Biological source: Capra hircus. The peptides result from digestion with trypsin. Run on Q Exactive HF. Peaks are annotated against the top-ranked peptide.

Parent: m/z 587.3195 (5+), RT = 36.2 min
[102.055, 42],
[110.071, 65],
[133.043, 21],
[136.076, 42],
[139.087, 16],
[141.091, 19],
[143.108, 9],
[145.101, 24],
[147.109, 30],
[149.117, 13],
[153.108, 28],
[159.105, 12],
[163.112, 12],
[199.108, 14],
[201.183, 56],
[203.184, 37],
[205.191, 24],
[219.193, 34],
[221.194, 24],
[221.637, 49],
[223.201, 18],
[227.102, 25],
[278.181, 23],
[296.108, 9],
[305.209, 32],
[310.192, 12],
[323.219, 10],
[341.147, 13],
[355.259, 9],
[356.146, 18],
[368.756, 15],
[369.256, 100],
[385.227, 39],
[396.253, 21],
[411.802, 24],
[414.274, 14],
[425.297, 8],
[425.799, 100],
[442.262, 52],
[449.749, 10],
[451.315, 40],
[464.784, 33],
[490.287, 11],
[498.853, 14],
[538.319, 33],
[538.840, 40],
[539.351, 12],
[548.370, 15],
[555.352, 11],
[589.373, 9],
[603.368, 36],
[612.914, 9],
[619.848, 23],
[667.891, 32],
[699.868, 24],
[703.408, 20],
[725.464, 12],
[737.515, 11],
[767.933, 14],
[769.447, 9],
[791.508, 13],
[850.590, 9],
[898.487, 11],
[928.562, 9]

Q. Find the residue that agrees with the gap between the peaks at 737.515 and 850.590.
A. The spacing of 113.075 matches leucine or isoleucine (L/I), whose residue mass is 113.084.

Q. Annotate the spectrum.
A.
mz,ion
425.80,b2²⁺
369.26,b1²⁺
110.07,immonium H
102.06,immonium E
136.08,immonium Y
451.32,y1
538.84,b4²⁺
603.37,b5²⁺
464.78,y5²⁺
538.32,y6²⁺
667.89,b6²⁺
227.10,PE internal
699.87,y8²⁺
619.85,y7²⁺
133.04,immonium C(cam)
396.25,y4²⁺
703.41,b7²⁺
356.15,PEE internal
548.37,y2
199.11,PE-CO internal
767.93,b8²⁺
791.51,y4
310.19,y5³⁺
737.52,b1
850.59,b2
928.56,y5

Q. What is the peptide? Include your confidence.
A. (+304.21)-K(+304.21)LPEEEAEC(+57.02)YFHSRPK(+304.21)
Confidence in the match: 99%

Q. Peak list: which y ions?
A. y1, y2, y4, y5, y6, y7 and y8.